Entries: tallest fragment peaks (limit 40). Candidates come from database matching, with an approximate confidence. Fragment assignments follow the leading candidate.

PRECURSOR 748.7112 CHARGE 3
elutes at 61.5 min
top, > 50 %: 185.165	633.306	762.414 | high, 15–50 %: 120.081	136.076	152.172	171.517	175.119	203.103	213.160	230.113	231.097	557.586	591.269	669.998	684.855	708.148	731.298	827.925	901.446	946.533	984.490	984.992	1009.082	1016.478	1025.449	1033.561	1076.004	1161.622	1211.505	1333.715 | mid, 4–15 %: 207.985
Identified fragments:
762.414 y7
946.533 y9 +AL
1033.561 y10 +S
1161.622 y11 +Q
1333.715 y13 +AT
827.925 y16++ +GTY
901.446 y17++ +M[Oxidation]
1016.478 y19++ +TE
213.160 b2 +LV
984.490 y19-CH4SO++
185.165 a2
203.103 internal TE-CO
230.113 internal TQ
231.097 internal TE
136.076 imm Y
984.992 y19-CH4SO++ 13C
Assignment: LVTEM[Oxidation]GTYATQSALSSSRPTK (90%)
PTMs: oxidation on M5 | Monoisotopic mass: 2243.1104 Da | Mass error: +0.6 ppm | Intensity explained: 58% | Backbone bonds with an ion: 8 of 20 | Protein match: Coatomer subunit beta (COPB1, P53618) | Neutral mass: 2243.112 Da

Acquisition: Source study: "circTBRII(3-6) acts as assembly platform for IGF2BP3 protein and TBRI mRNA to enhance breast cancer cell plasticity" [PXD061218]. The origin of the sample is Homo sapiens. Experimental condition: strain: MDA-MB-231; material: cell lysate; extract: RNA pull-down with biotinylated antisense probe, on-bead tryptic digest. Digestion was done with trypsin. Setup: Orbitrap Exploris 480, HCD.